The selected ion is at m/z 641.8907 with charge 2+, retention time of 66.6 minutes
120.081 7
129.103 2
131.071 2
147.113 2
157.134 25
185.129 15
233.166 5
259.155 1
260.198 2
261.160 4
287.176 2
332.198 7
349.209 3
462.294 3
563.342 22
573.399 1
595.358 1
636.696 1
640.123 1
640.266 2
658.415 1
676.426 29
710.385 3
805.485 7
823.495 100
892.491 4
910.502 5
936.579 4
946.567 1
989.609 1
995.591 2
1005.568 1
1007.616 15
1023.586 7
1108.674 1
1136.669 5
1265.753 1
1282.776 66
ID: RLIPDDLSLLK
Est. probability: 90%
Calculated mass: 1281.7656 Da
Mass error: +0.9 ppm
Explained intensity: 28%
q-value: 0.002
Organism: Homo sapiens
Precursor neutral mass: 1281.767 Da
Order not shown by the fragments: R1-D5, L7-S8
Fragment ions: y1 147.113 | y2 260.198 | y5 573.399 | b5 595.358 | b6 710.385 | b8 910.502 | b9 1023.586 | b10 1136.669 | y1-H2O 129.103 | y10-H2O 1108.674 | b8-H2O 892.491 | b9-H2O 1005.568 | a9 995.591 | prec 1282.776

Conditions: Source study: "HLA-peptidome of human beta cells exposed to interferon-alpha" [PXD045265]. The sample is from Homo sapiens. HLA-I immunoprecipitation with W6/32 antibody, peptides eluted in 10% acetic acid, fractionated by RP-HPLC (odd/even pools), analysed on Ultimate 3000 RSLCnano with Fusion Lumos, C18 column, DDA, label-free. Recorded for this sample: strain: ECN90 beta-cell line; material: pancreatic beta cells; treatment: interferon-alpha; fraction: odd HPLC fractions pool. Undigested sample; no protease applied.